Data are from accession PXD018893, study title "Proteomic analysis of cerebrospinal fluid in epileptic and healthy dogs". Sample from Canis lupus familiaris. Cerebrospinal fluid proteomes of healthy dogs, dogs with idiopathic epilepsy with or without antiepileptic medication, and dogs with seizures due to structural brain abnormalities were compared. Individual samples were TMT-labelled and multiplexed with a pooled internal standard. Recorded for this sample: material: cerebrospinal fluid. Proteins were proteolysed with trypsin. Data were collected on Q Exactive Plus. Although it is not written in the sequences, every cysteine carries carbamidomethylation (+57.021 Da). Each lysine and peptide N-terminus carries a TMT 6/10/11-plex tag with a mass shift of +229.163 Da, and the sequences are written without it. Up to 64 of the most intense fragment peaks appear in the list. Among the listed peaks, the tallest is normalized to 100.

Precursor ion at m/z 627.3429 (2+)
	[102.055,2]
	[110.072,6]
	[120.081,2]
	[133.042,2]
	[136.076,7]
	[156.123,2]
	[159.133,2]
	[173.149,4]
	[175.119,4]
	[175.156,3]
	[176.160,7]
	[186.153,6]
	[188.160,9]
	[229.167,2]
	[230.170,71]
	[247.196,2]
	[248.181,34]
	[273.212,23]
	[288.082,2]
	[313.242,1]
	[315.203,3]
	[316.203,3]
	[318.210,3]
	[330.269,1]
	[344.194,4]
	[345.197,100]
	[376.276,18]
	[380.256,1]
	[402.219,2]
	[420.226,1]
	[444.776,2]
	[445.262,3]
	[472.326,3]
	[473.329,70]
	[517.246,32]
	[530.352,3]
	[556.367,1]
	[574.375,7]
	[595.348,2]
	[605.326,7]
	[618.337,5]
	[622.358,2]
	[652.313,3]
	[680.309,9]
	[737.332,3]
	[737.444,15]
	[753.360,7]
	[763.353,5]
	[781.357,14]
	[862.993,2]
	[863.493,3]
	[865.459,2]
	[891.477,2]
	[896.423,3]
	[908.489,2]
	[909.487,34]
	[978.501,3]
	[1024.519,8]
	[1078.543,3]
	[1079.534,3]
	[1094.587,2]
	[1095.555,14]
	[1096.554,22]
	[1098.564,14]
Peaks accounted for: y1 (376.276) | y2 (473.329) | y3 (574.375) | y4 (737.444) | y6 (909.487) | b1 (345.197) | b2 (402.219) | b3 (517.246) | b4 (680.309) | b5 (781.357) | y3-18 (556.367) | y6-18 (891.477) | b5-18 (763.353) | a4 (652.313) | a5 (753.360) | parent-18^2 (618.337) | Y immonium (136.076) | whole tag (230.170)
Candidate peptides:
  N[+0.9840]GDYTPK: 0.99
Monoisotopic mass: 1252.6705 Da
Error: +0.6 ppm
Backbone bonds with an ion: 6 of 6
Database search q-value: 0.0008
Measured neutral mass: 1252.671 Da